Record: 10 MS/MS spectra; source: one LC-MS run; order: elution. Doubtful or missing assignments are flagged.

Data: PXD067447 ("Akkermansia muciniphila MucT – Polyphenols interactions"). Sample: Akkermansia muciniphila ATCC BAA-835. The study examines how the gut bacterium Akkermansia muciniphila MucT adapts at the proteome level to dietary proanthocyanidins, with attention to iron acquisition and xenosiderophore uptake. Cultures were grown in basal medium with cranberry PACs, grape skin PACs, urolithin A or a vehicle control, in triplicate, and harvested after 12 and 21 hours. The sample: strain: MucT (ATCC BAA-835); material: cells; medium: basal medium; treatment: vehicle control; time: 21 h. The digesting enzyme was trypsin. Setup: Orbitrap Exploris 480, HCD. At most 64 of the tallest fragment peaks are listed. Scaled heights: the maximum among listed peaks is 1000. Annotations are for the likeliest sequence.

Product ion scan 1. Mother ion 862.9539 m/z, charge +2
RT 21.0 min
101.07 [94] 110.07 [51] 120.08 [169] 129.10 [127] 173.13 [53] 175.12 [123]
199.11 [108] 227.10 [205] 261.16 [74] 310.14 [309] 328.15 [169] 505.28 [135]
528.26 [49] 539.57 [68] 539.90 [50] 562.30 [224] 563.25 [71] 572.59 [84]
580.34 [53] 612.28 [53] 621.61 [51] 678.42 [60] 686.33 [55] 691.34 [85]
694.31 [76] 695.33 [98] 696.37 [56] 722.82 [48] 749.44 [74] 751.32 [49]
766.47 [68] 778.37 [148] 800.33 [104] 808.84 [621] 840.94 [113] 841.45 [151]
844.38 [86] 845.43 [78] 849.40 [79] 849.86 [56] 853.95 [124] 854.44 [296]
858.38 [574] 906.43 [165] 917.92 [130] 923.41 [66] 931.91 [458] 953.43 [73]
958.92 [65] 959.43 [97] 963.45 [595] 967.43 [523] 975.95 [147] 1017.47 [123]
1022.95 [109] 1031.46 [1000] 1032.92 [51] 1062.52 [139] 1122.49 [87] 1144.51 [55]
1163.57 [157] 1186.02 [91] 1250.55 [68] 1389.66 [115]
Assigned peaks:
101.07  imm(Q)
110.07  imm(H)
175.12  y1
528.26  b5
696.37  y12++
749.44  y6-NH3
766.47  y6
853.95  parent-H2O++
854.44  parent-NH3++
858.38  b8
959.43  b9
Proposed peptides: {"AYVGHSGWTPPQLRR": "probable, 90%"}
Modified residues: none | Formula: C78H117N25O20 | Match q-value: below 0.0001 | Order not fixed by the main ion series: A1-V3, G4-H5, S6-W8, P10-R14
Likely also present: NAEQQERHEQHGGDVFAQPETVGGASEGPFNK (4+, m/z 863.40): y2 261.16, y4 505.28, y5 562.30, y6 691.34, y7 778.37, y9 906.43, y10 963.45, y11 1062.52, b9 1122.49, y12 1163.57, b10 1250.55, y14 1389.66

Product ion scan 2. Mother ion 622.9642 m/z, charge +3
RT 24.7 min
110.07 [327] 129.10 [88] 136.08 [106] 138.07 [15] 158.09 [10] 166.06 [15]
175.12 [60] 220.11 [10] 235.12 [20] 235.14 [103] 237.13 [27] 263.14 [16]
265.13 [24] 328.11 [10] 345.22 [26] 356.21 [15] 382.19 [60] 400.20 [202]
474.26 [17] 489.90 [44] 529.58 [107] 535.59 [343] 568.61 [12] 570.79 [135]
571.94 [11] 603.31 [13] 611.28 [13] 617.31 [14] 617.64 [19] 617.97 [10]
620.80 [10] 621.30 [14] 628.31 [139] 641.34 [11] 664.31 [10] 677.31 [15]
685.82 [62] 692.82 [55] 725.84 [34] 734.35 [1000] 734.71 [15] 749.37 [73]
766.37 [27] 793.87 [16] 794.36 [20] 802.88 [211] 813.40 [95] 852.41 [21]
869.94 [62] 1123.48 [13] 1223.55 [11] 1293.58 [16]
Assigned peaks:
110.07  imm(H)
136.08  imm(Y)
158.09  y1-NH3
175.12  y1
235.12  int HP
235.14  a2
237.13  int VH
263.14  b2
328.11  int PDD
345.22  y3
382.19  b3-H2O
400.20  b3
474.26  y4
489.90  y12+++
535.59  y13+++
568.61  y14+++
570.79  y9++
603.31  y5
628.31  y10++
677.31  y11-NH3++
685.82  y11++
725.84  y12-NH3++
734.35  y12++
766.37  y6
793.87  y13-H2O++
794.36  y13-NH3++
802.88  y13++
852.41  y14++
Proposed peptides: {"YVHPDDFARYEEVAR": "confident, 99%"}
Modified residues: none | Formula: C84H119N23O26 | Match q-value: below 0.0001 | Order not fixed by the main ion series: F7-R9, V13-A14

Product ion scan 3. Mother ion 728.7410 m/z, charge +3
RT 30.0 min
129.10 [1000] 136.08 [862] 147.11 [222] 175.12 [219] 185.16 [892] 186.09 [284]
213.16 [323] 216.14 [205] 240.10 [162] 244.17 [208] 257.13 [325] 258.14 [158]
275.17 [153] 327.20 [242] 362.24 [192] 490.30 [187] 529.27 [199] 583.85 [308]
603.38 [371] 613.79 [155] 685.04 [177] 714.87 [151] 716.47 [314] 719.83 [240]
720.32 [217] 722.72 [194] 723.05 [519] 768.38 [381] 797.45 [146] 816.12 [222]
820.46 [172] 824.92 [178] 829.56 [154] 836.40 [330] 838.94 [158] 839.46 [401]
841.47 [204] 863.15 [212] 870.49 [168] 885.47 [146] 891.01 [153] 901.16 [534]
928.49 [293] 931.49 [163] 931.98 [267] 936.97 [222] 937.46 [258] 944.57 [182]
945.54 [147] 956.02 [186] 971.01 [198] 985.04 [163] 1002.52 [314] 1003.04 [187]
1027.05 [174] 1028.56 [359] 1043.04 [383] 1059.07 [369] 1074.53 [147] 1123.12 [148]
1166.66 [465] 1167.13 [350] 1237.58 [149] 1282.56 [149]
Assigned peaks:
129.10  y1-H2O
147.11  y1
216.14  b2
258.14  y2-NH3
275.17  y2
797.45  y14++
841.47  b15++
891.01  b16++
928.49  y16++
985.04  y17++
1028.56  y18++
Proposed peptides: {"KSLFDIQSPVRIEPAVEQK": "probable, 90%"}
Modified residues: none | Formula: C98H162N26O30 | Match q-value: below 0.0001 | Order not fixed by the main ion series: F4-D5, I6-A15
Likely also present: VINAAISKLNSAGRDPGAAYDLLIQSKK (4+, m/z 729.16): b2 213.16, b3 327.20, y3 362.24, y4 490.30, y5 603.38, y6 716.47, y7 829.56, y8 944.57

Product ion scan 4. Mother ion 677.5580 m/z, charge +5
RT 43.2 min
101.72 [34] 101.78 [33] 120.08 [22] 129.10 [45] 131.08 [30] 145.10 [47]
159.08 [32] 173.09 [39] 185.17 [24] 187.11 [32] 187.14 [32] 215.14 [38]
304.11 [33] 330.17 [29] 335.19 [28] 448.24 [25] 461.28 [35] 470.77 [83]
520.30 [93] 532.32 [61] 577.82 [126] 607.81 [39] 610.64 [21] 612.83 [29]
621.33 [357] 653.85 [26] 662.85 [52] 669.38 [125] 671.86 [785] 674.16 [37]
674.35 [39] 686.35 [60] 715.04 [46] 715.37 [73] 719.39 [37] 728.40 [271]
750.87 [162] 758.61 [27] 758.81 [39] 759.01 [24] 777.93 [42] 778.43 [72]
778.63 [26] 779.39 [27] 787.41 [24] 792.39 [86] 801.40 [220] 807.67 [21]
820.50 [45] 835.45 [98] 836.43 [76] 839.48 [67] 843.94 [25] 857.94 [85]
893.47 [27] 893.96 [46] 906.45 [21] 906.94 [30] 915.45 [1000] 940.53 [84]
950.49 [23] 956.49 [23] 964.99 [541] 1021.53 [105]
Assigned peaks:
129.10  y1-H2O
131.08  a2
145.10  int AT-CO
159.08  b2
173.09  int AT
187.14  int TL-CO
215.14  int TL
304.11  int ESS
330.17  int VET
335.19  y6++
448.24  y13+++
461.28  y4
470.77  y9++
520.30  y10++
532.32  y5
577.82  y11++
610.64  b17+++
621.33  y12++
662.85  y13-H2O++
669.38  y6
671.86  y13++
686.35  b13++
715.04  b20+++
715.37  b20+++ isotope
719.39  y14-H2O++
728.40  y14++
750.87  b14++
777.93  y15++
778.43  y15++ isotope
792.39  b15-H2O++
801.40  b15++
835.45  y16++
839.48  y8
857.94  b16++
906.45  b17-H2O++
906.94  b17-NH3++
915.45  b17++
940.53  y9
964.99  b18++
1021.53  b19++
Proposed peptides: {"SAAESSRELRNAVETLDVITSDVTGIHATGRK": "confident, 99%"}
Modified residues: none | Formula: C140H239N45O52 | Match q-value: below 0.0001 | Order not fixed by the main ion series: S1-A2, A3-V13, G25-I26, T29-K32

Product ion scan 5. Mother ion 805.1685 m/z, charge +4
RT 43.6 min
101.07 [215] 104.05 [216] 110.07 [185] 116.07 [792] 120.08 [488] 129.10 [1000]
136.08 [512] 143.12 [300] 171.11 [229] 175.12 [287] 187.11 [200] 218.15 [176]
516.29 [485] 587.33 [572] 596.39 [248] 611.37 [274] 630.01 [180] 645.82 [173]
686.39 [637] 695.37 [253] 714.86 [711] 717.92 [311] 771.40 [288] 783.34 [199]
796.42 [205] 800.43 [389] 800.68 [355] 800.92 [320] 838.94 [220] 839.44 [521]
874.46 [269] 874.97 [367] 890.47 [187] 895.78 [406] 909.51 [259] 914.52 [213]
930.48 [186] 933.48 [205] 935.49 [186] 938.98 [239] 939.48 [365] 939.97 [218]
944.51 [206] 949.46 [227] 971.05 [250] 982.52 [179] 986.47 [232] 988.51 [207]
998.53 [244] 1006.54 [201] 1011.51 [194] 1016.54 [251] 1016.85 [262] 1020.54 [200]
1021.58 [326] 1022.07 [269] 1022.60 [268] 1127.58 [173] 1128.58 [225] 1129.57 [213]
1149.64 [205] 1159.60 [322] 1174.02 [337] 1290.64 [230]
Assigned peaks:
104.05  imm(M)
129.10  a2
136.08  imm(Y)
175.12  y1
516.29  y5
587.33  y6
686.39  y7
714.86  y15++
771.40  y16++
800.92  parent-NH3++++
949.46  b10
1127.58  y12-H2O
1128.58  y12-H2O isotope
1159.60  b12
1290.64  b13
Proposed peptides: {"VGIGSSVGEYPLMVTSVLPGEDGSTVVAGNAVR": "probable, 90%"}
Modified residues: none | Formula: C139H229N37O48S | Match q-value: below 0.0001 | Order not fixed by the main ion series: V1-Y10, P11-L12, V14-V17, P19-V26, G29-V32

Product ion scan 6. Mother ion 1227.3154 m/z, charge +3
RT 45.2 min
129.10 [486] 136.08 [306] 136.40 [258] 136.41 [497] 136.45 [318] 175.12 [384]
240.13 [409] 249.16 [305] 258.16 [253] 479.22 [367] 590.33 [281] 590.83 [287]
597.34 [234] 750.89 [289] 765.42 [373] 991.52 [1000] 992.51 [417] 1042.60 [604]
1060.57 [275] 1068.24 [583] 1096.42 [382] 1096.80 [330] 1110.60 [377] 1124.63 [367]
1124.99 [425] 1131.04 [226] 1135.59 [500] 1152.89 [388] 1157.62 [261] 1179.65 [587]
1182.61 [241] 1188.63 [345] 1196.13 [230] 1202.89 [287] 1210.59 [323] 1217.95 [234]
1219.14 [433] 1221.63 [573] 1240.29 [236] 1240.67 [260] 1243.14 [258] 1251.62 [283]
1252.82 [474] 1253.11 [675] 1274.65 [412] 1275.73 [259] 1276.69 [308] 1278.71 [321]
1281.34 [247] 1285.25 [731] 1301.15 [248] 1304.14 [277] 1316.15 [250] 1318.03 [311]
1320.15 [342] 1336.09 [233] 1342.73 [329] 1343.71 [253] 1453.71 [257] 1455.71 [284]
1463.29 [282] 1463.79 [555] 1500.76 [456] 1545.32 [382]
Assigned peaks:
136.08  imm(Y)
175.12  y1
249.16  a2
479.22  b4
590.33  y11++
590.83  y11++ isotope
1042.60  y10
1179.65  y11
1221.63  parent-NH3+++
1278.71  y12
1463.29  y26++
1463.79  y26++ isotope
Proposed peptides: {"IYSDLYNQMTAFSLREKLDLVHGNILNAITAR": "possible, 60%"}

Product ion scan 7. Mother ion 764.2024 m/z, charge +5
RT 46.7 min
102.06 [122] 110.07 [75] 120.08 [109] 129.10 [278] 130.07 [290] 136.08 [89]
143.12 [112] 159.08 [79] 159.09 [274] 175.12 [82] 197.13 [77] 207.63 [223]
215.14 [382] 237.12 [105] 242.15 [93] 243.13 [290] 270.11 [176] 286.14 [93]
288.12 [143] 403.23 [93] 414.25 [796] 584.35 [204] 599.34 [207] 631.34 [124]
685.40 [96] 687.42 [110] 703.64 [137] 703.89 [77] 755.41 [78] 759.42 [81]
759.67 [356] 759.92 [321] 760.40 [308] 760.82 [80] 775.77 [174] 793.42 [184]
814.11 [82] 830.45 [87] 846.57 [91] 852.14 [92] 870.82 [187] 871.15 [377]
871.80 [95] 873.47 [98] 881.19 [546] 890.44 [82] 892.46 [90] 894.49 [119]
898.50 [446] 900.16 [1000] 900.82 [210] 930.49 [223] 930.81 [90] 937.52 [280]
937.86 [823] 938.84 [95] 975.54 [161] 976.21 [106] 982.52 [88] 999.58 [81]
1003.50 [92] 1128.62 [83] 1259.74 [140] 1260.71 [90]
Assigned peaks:
102.06  imm(E)
129.10  y1-H2O
403.23  y4
631.34  y6
873.47  y8
930.49  y9
938.84  y27+++
1003.50  b9
Proposed peptides: {"KAMMEDIAILTGGKCITEDLGIKLENVGIEDLGQAK": "possible, 60%"}

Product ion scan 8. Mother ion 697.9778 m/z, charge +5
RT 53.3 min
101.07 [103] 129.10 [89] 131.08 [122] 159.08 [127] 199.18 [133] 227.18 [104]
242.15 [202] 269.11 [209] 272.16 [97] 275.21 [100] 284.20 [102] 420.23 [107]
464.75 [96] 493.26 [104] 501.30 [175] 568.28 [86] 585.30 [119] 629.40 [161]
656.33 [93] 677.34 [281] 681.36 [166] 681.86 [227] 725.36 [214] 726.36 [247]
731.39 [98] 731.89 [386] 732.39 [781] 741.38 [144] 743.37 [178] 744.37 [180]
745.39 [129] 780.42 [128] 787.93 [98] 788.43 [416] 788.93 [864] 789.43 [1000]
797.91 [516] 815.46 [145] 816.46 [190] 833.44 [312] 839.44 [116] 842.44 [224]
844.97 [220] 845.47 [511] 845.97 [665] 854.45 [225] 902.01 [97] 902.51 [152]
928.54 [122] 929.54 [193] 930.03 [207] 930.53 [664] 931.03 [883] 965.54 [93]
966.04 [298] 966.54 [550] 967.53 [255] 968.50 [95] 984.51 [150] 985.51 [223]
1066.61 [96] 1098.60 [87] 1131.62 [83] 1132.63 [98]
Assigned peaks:
101.07  imm(Q)
269.11  b2
677.34  b11++
741.38  y12++
745.39  y6
797.91  b13++
833.44  y14++
842.44  y7
854.45  b14++
1131.62  b19-H2O++
Proposed peptides: {"MHPAVEQIRQYLQLIALQFVQHPEQAELR": "probable, 90%"}
Modified residues: none | Formula: C157H249N45O43S | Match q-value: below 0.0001 | Order not fixed by the main ion series: M1-H2, P3-Y11, L12-Q13, A16-L17, Q18-H22, E24-R29
Likely also present: SALQNAASIAGLLLTTECVIADKPEKK (4+, m/z 696.88): b2 159.08, b3 272.16, y2 275.21, y4 501.30, b6 585.30, y5 629.40, b7 656.33, b8 743.37, y7 815.46, y8 928.54, b11 984.51

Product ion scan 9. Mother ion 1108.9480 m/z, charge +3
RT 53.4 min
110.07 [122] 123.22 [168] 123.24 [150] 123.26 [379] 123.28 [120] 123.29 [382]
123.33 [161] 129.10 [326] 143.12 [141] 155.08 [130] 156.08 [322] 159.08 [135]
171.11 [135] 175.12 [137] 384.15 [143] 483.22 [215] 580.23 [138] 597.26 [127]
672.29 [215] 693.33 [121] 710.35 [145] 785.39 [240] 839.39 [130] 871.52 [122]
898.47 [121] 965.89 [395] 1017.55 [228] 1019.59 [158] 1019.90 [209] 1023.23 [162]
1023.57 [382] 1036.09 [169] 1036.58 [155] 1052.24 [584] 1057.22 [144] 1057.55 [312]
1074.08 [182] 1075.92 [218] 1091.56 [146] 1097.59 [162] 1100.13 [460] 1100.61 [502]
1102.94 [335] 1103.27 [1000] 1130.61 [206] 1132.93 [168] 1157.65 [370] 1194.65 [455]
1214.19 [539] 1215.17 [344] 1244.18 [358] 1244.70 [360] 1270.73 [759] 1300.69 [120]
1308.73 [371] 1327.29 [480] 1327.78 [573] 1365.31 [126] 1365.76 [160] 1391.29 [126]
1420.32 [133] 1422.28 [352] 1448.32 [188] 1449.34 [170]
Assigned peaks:
143.12  a2
171.11  b2
175.12  y1
672.29  b8
785.39  b9
871.52  y14++
898.47  b10
1023.23  y27+++
1023.57  y27+++ isotope
1036.09  y17++
1052.24  y28+++
1075.92  y29+++
1091.56  b21++
1100.13  y18++
1102.94  parent-H2O+++
1103.27  parent-NH3+++
1157.65  y19++
1214.19  y20++
1270.73  y21++
1327.29  y22++
1391.29  y23++
1448.32  y25++
Proposed peptides: {"VASGDGGQIIIDKAEEVLRTEFPELKIQLR": "probable, 90%"}
Modified residues: none | Formula: C147H246N40O47 | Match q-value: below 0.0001 | Order not fixed by the main ion series: G4-D5, A14-E16, V17-E21, F22-L29

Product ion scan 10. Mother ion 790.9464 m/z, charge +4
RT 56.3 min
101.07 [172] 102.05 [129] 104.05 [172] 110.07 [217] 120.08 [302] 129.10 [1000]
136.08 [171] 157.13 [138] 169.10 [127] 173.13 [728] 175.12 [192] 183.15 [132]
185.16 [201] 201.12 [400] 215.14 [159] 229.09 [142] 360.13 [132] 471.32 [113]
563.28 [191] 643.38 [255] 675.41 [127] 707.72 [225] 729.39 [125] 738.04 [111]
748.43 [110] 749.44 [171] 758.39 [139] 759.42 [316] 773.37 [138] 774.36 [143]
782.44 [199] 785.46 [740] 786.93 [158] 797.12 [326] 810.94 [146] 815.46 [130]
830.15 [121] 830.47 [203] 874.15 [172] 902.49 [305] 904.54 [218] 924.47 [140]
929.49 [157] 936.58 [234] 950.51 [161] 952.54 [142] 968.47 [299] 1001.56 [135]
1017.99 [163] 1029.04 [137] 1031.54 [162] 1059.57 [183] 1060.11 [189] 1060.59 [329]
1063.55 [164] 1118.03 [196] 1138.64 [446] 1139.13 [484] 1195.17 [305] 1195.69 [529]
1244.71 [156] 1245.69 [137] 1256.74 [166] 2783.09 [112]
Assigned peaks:
102.05  imm(E)
104.05  imm(M)
120.08  imm(F)
129.10  y1-H2O
173.13  a2
201.12  b2
360.13  int NNM
748.43  y7
759.42  y22+++
797.12  y23+++
830.15  y24+++
830.47  y8-NH3
904.54  y9
952.54  y18++
1060.59  y20++
1138.64  y22++
1195.17  y23++
1244.71  y24++
Proposed peptides: {"SLLNNMVIGVSEGFVKNLEIVGVGFRAAVK": "probable, 90%"}
Modified residues: none | Formula: C143H238N38O40S | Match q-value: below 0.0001 | Order not fixed by the main ion series: S1-L2, L3-M6, G9-V10, S11-E12, G13-V21, G22-V23, G24-K30